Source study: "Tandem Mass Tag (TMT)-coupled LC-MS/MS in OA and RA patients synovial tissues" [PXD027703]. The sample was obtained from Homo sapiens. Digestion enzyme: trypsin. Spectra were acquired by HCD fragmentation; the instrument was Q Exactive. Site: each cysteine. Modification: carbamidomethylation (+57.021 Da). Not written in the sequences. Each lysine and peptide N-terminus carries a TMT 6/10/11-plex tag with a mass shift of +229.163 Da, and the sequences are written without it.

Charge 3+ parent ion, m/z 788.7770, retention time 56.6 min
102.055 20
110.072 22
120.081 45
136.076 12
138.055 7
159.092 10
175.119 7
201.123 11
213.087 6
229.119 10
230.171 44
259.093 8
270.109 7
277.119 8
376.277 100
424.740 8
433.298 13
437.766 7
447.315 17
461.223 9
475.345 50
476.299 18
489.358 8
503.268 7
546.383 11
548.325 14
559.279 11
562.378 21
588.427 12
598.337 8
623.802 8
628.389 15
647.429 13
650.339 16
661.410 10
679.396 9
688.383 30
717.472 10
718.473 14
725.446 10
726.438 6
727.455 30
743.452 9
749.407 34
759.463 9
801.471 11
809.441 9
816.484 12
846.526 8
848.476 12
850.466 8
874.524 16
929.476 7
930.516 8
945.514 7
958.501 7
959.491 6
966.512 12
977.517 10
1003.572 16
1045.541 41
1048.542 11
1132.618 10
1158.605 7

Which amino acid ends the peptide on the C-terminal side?
It is lysine (K).

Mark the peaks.
376.28 y1
475.35 y2
588.43 y3
717.47 y4
688.38 b4
801.47 b5
930.52 b6
1045.54 b7
102.06 immonium E
120.08 immonium F
230.17 whole tag

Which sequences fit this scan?
FVPDLEDIVNFEELVK (confidence 0.99)

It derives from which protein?
WASH complex subunit 4 (WASHC4, Q2M389), residues 943 to 958.

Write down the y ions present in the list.
y1, y2, y3 and y4.

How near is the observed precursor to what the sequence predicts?
Referenced to the computed m/z of 788.7749, the error is +2.6 ppm.